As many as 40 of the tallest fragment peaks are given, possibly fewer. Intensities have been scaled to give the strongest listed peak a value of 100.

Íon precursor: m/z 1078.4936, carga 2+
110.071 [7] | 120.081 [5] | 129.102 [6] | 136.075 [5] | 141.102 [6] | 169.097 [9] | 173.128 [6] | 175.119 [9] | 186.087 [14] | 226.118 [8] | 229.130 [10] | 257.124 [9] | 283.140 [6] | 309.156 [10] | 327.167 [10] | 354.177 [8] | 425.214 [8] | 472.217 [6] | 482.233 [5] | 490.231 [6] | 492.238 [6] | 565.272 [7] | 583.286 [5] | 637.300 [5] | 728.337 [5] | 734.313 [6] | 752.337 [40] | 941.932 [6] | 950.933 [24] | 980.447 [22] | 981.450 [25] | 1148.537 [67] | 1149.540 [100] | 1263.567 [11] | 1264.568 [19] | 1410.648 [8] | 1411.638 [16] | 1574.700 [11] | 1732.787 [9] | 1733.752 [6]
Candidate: AGGAPAGTYFDPAPMPYWMR [high, 99%]
Chemical formula: C100H138N24O26S2; Precursor mass error: +3.3 ppm; Share of listed intensity explained: 47%; Cleavages seen: 11 of 19; Source protein: ErfK/YbiS/YcfS/YnhG family protein (Amuc_2111, B2UPP2); Organism: Akkermansia muciniphila; Measured neutral mass: 2154.973 Da
Assigned peaks:
  120.081 F immonium
  136.075 Y immonium
  175.119 y1
  186.087 b3
  226.118 internal GAP
  229.130 a4
  257.124 b4
  283.140 internal GGAP
  327.167 internal PAGT
  354.177 b5
  425.214 b6
  482.233 b7
  490.231 internal PAGTY
  492.238 y3
  565.272 b8-H2O
  583.286 b8
  637.300 internal PAGTYF
  728.337 b9-H2O
  980.447 y7
  981.450 y7 M+1
  1148.537 y9
  1263.567 y10

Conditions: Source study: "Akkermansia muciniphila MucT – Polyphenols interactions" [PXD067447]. This one is from Akkermansia muciniphila ATCC BAA-835. Experimental condition: strain: MucT (ATCC BAA-835); material: cells; medium: basal medium; treatment: vehicle control; time: 21 h. The peptides result from digestion with trypsin. Acquisition: HCD on Orbitrap Exploris 480.